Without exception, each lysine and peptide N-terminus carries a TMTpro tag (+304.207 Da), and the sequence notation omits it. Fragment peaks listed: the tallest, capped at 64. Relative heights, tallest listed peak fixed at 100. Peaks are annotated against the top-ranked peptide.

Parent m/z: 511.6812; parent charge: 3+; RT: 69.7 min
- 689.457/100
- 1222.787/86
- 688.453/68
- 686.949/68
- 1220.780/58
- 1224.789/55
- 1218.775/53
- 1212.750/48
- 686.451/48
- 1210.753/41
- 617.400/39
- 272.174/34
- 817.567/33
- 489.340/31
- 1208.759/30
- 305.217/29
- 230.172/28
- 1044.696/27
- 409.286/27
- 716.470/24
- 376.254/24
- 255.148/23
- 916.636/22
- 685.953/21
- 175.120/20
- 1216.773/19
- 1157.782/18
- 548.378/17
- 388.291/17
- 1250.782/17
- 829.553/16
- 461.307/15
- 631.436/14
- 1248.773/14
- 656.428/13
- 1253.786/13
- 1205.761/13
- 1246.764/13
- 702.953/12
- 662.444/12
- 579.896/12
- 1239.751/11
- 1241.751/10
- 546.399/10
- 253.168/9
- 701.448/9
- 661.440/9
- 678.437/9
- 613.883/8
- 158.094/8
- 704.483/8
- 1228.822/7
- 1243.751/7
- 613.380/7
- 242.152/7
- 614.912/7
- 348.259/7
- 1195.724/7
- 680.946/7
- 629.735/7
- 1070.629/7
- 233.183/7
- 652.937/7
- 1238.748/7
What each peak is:
m/z 175.120: y1 +R
m/z 272.174: y2 +P
m/z 704.483: y3 +K
m/z 817.567: y4 +L
m/z 409.286: y4^2
m/z 916.636: y5 +V
m/z 1044.696: y6 +Q
m/z 1157.782: y7 +L
m/z 376.254: b1 +A
m/z 489.340: b2 +L
m/z 617.400: b3 +Q
m/z 716.470: b4 +V
m/z 829.553: b5 +L
m/z 631.436: b6^2 +K
m/z 158.094: y1-NH3
m/z 255.148: y2-NH3
m/z 348.259: a1
m/z 305.217: intact tag
Potential peptides:
1. ALQVLKPR (0.99)
Modifications: only the fixed ones; Molecular formula: C58[13C]14H127N15[15N]4O16; Monoisotopic mass: 1532.0059 Da; Cleavages seen: 7 of 7; Species: Mus musculus; Order taken from the database: none

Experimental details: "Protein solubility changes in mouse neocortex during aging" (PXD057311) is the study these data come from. The sample originates from Mus musculus. Enzyme used for proteolysis: trypsin. Run on Orbitrap Exploris 480, fragmented with HCD.